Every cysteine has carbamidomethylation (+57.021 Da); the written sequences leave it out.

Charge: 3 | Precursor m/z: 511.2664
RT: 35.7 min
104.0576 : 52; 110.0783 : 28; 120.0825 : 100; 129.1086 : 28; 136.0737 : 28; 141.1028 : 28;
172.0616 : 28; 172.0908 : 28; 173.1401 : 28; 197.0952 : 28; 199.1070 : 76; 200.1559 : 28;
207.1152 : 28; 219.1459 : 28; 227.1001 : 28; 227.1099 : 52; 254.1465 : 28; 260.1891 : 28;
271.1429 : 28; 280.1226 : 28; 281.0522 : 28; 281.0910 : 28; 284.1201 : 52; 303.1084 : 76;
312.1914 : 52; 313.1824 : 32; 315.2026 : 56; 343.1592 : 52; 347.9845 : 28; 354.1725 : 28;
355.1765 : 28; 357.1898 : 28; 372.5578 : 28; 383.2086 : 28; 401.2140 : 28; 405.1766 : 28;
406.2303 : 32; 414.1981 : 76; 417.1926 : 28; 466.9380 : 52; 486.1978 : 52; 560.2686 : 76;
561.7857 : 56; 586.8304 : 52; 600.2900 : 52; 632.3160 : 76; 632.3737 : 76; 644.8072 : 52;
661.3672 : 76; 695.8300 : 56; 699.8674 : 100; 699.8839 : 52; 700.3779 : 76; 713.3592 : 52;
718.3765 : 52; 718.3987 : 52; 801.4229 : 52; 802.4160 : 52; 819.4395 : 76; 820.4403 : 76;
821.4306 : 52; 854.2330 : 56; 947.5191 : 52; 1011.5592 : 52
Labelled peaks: 303.1084 = b3; 312.1914 = internal-PLT; 401.2140 = y8-H2O^2; 486.1978 = b5-NH3; 600.2900 = b6; 661.3672 = y6; 700.3779 = y7-H2O; 713.3592 = b7; 718.3765 = y7; 801.4229 = y8-H2O; 802.4160 = y8-NH3; 819.4395 = y8; 820.4403 = y8 iso1; 821.4306 = y8 iso2; 1011.5592 = y10-H2O
Candidate: MGNLSPLTGTSGQIR
Confidence in the match: probable
PTMs: none | Chemical formula: C63H110N20O22S | Monoisotopic mass: 1530.7824 Da | Matched intensity: 29% | Bonds covered: 5 of 14 | Stretches of unproven order: M1-N3, L4-P6, T10-R15

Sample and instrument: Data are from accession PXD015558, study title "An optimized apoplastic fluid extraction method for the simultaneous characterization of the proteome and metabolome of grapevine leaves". Sample organism: Vitis vinifera. Apoplastic fluid from vacuum-infiltrated leaves; proteins precipitated with ammonium acetate in methanol, separated by 1D gel into two fractions, in-gel trypsin digestion; nanoLC425 Eksigent coupled to a TripleTOF 6600, search against NCBI Vitis vinifera. Experimental condition: material: leaf apoplastic fluid; extract: apoplastic proteins, methanol/ammonium acetate precipitated, in-gel trypsin digest. The peptides come from proteins digested with trypsin. The instrument was TripleTOF 6600.